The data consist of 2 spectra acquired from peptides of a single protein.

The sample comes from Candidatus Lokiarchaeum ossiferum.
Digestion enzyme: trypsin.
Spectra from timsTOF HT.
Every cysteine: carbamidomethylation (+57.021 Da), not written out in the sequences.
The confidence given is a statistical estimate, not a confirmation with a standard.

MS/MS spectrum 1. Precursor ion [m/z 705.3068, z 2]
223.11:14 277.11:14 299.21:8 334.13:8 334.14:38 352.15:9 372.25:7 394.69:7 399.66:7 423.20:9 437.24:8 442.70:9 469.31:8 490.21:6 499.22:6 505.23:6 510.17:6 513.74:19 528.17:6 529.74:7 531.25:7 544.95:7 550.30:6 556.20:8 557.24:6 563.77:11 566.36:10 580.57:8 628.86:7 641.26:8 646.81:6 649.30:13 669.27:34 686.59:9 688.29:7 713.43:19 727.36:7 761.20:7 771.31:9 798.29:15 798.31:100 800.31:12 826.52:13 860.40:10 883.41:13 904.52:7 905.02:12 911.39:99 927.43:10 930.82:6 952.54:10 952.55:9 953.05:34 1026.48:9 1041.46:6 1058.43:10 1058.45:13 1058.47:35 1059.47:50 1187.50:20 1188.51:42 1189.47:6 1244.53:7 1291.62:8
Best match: MDDGHLEIFEGF (99%)
Peak labels:
  223.11 y2
  352.15 y3
  499.22 y4
  669.27 b6
  798.31 b7
  399.66 b7++
  911.39 b8
  1058.47 b9
  529.74 b9++
  1187.50 b10
  1244.53 b11
  334.14 y3-H2O
  423.20 int. DGHL

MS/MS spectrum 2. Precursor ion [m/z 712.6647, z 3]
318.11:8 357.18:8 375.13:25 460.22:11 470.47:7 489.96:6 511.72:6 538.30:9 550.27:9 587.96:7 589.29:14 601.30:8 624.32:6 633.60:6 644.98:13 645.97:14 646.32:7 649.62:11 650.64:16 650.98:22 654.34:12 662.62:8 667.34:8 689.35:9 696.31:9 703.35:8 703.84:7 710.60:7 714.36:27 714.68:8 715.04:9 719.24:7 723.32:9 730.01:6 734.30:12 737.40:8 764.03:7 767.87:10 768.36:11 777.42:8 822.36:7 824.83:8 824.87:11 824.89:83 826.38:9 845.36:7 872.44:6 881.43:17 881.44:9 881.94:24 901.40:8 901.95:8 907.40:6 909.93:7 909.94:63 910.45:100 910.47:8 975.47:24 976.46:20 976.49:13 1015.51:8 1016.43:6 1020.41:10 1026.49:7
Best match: DAMGINEDIYNYLSHPQR (99%)
Peak labels:
  624.32 y5
  737.40 y6
  589.29 y9++
  703.35 y11++
  767.87 y12++
  824.89 y13++
  881.43 y14++
  909.94 y15++
  975.47 y16++
  650.64 y16+++
  318.11 b3
  375.13 b4
  872.44 y14-H2O++
  357.18 int. INE
  650.98 y16+++ iso1
  881.94 y14++ iso1
  910.45 y15++ iso1

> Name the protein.
Glutamate dehydrogenase (NEF87_004432, A0ABY6HZ48).

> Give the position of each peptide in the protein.
DAMGINEDIYNYLSHPQR (20-37), MDDGHLEIFEGF (47-58).

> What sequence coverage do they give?
Coverage 7% (30/418 residues).